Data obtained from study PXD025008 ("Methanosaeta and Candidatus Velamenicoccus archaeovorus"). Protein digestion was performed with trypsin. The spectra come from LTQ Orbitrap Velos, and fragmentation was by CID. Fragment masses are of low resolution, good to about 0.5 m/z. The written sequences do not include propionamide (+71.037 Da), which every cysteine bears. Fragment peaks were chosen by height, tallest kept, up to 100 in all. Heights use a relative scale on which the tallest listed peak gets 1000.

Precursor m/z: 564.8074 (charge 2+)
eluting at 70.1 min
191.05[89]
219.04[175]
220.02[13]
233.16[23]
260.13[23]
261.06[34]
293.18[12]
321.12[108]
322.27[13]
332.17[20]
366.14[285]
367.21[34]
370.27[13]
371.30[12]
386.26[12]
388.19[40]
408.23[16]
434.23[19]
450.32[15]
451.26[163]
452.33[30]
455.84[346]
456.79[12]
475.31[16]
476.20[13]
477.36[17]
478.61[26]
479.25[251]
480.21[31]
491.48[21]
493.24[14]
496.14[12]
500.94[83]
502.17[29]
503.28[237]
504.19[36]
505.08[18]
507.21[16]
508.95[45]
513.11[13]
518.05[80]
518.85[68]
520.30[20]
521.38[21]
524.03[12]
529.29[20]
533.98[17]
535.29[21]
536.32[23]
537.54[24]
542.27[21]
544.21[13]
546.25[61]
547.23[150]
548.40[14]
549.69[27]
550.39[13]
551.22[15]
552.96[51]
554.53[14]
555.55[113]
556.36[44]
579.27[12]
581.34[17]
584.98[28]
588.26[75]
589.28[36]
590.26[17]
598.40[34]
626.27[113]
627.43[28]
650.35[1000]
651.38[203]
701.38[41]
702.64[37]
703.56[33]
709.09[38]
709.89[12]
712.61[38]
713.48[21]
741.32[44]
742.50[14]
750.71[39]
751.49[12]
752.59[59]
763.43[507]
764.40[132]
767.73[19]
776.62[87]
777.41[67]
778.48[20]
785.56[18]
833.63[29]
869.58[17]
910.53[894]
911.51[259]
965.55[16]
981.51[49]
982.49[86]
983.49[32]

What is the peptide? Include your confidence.
FAFLFDQLK, 99%

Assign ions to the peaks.
y5 (650.35), y7 (910.53), y6 (763.43), y7^2+ (455.84), b3 (366.14), y7 isotope (911.51), b4 (479.25), y4 (503.28), y5 isotope (651.38), b2 (219.04), a4 (451.26), y6 isotope (764.40), p-H2O^2+ (555.55), b5 (626.27), a2 (191.05), b8 (982.49), y8 (981.51), b6 (741.32), y3 (388.19), y4 isotope (504.19), b3 isotope (367.21), b8 isotope (983.49), b4 isotope (480.21), b5 isotope (627.43), y2 (260.13), b6 isotope (742.50)

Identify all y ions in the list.
y2, y3, y4, y5, y6, y7 and y8.

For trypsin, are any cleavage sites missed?
Zero missed sites.